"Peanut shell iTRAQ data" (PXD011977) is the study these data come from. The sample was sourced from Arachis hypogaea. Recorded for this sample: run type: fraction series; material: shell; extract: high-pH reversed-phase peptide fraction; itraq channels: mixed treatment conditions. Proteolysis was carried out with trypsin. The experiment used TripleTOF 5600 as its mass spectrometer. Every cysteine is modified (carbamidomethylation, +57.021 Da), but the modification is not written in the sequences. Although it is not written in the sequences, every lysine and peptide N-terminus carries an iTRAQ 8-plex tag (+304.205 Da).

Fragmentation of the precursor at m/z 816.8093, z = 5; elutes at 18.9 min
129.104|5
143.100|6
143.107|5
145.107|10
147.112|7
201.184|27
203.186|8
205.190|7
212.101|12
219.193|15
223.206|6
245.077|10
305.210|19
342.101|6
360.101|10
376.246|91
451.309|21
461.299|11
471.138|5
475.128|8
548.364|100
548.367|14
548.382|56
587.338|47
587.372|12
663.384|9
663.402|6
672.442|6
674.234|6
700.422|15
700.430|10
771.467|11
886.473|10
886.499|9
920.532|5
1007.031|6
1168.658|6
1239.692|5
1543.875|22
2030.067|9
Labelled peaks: y1 +K = 451.309 | y2 +P = 548.367 | y3 +D = 663.402 | y6 +TGV = 920.532 | b1 +A = 376.246 | b3 +PN = 587.338 | b4 +L = 700.430 | b5 +A = 771.467 | b6 +N[Deamidated] = 886.499 | b10 = 1543.875 | b15-18^2 = 1007.031 | DDE internal = 360.101 | DDED internal = 475.128 | cleaved tag = 305.210
Putative peptide: APNLAN[Deamidated]AGPKPESSSIAQDDEDVDETGVDPK
Certainty: 0.85
Competing matches: none
Mods: deamidation on N6; Molecular formula: C152[13C]21H279N44[15N]3O65; Backbone bonds with an ion: 10 of 30; Source protein: NAC-A/B domain-containing protein (Ahy_B10g106287, A0A444XAE3); Species: Arachis hypogaea